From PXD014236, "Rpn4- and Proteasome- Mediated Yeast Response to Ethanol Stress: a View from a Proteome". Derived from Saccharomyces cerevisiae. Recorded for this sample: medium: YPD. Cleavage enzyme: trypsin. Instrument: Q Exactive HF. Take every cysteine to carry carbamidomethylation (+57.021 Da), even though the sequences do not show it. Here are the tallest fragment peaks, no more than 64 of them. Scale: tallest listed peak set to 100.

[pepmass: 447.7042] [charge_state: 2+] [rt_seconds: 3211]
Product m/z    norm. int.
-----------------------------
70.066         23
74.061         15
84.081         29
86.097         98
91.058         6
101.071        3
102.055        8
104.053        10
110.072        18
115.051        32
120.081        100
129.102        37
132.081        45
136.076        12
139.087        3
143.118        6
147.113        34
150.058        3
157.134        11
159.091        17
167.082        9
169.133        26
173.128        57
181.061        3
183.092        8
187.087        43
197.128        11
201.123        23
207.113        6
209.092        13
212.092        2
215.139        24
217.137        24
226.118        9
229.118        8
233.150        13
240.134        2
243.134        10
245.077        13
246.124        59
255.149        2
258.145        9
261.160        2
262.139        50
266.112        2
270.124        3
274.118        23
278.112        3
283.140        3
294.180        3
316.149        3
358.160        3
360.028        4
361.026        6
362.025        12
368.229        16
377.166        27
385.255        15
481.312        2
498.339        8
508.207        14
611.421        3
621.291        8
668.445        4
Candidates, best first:
1. SWLMDDK, 98%
PTMs: none
Chemical formula: C39H59N9O13S
Calculated mass: 893.3953 Da
Error: -1.6 ppm
Cleavages seen: 5 of 6
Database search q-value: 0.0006
Protein match: Eukaryotic translation initiation factor 3 subunit B (PRT1, P06103)
Organism: Saccharomyces cerevisiae
Order not shown by the fragments: S1-W2
Fragment ions: 86.097 -> imm(L/I) | 246.124 -> a2 | 262.139 -> y2 | 129.102 -> y1-18 | 147.113 -> y1 | 84.081 -> imm(K-17) | 377.166 -> y3 | 274.118 -> b2 | 159.091 -> imm(W) | 508.207 -> y4 | 104.053 -> imm(M) | 621.291 -> y5